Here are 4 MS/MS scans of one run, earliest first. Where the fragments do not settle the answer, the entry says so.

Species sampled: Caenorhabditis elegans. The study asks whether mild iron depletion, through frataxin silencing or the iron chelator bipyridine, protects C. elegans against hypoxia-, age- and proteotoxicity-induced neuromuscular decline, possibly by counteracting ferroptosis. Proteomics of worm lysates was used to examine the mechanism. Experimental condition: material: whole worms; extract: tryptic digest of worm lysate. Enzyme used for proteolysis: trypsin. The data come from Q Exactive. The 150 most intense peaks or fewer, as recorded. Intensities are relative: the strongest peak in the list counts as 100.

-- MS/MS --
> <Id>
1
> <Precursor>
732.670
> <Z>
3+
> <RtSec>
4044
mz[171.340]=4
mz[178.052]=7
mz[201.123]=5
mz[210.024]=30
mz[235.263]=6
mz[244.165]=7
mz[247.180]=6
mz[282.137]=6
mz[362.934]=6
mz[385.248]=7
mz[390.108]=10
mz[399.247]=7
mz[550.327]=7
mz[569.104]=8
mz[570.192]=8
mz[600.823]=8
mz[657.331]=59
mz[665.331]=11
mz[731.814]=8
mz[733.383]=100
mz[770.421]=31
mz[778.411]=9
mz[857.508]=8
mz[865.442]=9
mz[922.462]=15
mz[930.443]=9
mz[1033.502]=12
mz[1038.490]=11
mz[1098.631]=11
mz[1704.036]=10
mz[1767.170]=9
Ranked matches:
* NRGVTEIC(cam)NDDGSIDQQFK (prob. 90%)
Assignments:
int VT	201.123
int C(cam)ND	390.108
b6	657.331
y5	665.331
b7	770.421
y6	778.411
y7	865.442
y8	922.462
b8	930.443

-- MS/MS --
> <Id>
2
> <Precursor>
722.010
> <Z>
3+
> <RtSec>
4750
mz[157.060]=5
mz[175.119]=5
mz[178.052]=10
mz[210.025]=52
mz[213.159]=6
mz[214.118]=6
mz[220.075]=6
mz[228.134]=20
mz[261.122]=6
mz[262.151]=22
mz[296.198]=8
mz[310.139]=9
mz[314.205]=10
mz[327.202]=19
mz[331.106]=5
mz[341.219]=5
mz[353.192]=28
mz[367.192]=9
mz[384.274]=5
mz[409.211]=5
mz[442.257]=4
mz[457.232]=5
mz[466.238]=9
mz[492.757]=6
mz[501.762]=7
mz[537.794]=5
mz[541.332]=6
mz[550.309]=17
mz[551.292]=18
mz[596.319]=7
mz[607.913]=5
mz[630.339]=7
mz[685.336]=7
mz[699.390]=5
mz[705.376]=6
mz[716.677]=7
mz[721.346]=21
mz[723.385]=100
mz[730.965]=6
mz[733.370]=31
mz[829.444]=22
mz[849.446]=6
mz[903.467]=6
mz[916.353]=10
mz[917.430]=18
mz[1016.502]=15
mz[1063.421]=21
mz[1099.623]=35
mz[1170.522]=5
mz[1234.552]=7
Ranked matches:
* IRDNPHPTAVFFTC(cam)MDSR (prob. 90%)
Assignments:
y1	175.119
y2	262.151
b6^2+	367.192
b8-18^2+	457.232
b8^2+	466.238
b9-18^2+	492.757
b9^2+	501.762
b10^2+	551.292
b5	596.319
a6	705.376
b6	733.370
y7	916.353
y8	1063.421

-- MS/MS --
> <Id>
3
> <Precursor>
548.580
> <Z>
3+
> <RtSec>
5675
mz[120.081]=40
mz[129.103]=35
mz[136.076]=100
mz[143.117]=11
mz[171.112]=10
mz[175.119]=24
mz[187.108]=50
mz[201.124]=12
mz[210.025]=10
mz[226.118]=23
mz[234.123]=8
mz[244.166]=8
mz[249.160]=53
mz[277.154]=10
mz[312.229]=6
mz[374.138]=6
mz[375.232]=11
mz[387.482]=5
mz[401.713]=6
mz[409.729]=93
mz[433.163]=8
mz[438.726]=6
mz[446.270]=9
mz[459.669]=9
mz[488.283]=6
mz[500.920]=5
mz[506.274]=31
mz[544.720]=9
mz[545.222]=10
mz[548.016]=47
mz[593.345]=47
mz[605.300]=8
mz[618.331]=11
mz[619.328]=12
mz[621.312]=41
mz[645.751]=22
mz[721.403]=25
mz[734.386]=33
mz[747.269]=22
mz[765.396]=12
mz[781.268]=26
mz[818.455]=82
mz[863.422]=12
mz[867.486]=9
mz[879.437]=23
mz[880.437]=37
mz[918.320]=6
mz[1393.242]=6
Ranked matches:
* DKGGC(cam)NDYLDMLSR (prob. 90%)
Assignments:
imm Y	136.076
y1	175.119
b2-18	226.118
b7^2+	374.138
y3	375.232
y4	506.274
y6	734.386
b7	747.269
y7-18	879.437

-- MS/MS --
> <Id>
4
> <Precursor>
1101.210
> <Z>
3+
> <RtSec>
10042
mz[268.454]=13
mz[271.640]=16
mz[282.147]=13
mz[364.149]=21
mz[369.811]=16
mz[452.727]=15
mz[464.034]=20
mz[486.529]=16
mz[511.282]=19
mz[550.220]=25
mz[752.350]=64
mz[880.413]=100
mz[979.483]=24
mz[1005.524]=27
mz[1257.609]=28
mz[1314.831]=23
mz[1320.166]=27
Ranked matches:
* AEYIDAPISGGVTGAQQATLTFMVGAGNDATFK (prob. 60%)
Assignments:
y5-18^2+	282.147
b3	364.149
y7	752.350
y9	880.413
y10	979.483
y12	1257.609
y27^2+	1320.166